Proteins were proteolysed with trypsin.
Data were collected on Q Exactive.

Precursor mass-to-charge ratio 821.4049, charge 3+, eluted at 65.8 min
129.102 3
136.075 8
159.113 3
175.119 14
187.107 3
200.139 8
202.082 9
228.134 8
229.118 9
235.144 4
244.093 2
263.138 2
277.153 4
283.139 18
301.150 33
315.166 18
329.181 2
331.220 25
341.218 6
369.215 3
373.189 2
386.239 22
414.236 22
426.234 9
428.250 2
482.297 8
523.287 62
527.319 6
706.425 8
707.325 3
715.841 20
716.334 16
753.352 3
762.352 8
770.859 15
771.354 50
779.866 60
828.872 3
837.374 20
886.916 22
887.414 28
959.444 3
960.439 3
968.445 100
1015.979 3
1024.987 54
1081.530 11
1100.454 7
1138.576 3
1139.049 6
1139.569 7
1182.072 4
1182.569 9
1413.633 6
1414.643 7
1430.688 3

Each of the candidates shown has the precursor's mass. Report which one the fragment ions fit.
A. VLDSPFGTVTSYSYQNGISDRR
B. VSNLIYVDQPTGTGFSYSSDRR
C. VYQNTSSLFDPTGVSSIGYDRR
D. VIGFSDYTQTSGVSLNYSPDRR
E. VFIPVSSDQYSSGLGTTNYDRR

Candidate B: VSNLIYVDQPTGTGFSYSSDRR. Number of matched b and y ions: 3 for A, 14 for B, 4 for C, 3 for D and 3 for E.

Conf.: 99%
Explained peaks: y17 2+ (968.445), y14 2+ (779.866), y18 2+ (1024.987), y14-NH3 2+ (771.354), b3 (301.150), y16 2+ 13C (887.414), y2 (331.220), a4 (386.239), b4 (414.236), y16 2+ (886.916), y15 2+ (837.374), y13 2+ (715.841), internal SNL (315.166), b3-H2O (283.139), y14-H2O 2+ (770.859), y1 (175.119), y19 2+ (1081.530), internal SN (202.082), y21 2+ 13C (1182.569), internal NL-CO (200.139), internal NL (228.134), immonium Y (136.075), y13-NH3 13C (1414.643), y13-NH3 (1413.633), b5 (527.319), internal NLI (341.218), internal IY (277.153), y21 2+ (1182.072), internal YV-CO (235.144), y15-NH3 2+ (828.872), y18-H2O 2+ (1015.979), y17-H2O 2+ (959.444), a2 (159.113), b2 (187.107), y13-NH3 2+ (707.325), internal YV (263.138), internal SNLI (428.250), internal DQ (244.093)